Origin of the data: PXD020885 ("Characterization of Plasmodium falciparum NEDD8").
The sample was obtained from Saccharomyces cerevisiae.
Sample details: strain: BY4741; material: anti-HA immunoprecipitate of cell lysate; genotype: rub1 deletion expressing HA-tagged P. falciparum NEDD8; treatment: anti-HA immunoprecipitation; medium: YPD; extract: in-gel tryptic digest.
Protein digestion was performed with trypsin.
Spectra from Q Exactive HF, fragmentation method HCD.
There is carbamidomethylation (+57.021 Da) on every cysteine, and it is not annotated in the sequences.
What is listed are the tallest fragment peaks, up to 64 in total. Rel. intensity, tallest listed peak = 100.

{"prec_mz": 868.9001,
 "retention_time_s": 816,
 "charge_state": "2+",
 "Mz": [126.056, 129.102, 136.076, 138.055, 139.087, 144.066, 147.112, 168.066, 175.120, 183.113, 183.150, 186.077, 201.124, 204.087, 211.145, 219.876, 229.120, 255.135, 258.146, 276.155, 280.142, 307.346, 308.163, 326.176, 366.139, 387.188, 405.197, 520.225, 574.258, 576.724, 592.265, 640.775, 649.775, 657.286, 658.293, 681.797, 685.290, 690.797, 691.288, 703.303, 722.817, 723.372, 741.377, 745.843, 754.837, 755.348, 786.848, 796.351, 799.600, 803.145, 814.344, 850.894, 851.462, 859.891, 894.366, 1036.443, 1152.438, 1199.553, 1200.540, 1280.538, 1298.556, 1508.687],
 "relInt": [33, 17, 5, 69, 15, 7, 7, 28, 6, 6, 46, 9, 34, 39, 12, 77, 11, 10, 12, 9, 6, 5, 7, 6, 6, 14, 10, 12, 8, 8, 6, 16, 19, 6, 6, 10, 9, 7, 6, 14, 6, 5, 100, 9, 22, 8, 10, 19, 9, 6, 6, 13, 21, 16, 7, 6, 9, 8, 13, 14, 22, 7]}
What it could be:
* EVPIPEEEKKDEEK and a calcium ion in place of two protons (+37.947 Da), position not fixed by the fragments	90%
Explained peaks: 129.102: y1-H2O | 147.112: y1 | 201.124: a2 | 229.120: b2 | 258.146: y2-H2O | 276.155: y2 | 308.163: b3-H2O | 326.176: b3 | 387.188: y3-H2O | 405.197: y3 | 520.225: y4 | 640.775: y10-H2O(2+) | 649.775: y10(2+) | 658.293: b11-NH3(2+) | 685.290: b6-H2O | 703.303: b6 | 722.817: b12-NH3(2+) | 745.843: y12-H2O(2+) | 754.837: y12(2+) | 786.848: b13-H2O(2+) | 814.344: b7-H2O | 859.891: parent-H2O(2+) | 1199.553: b10-H2O | 1200.540: b10-NH3 | 1280.538: y10-H2O | 1298.556: y10 | 1508.687: y12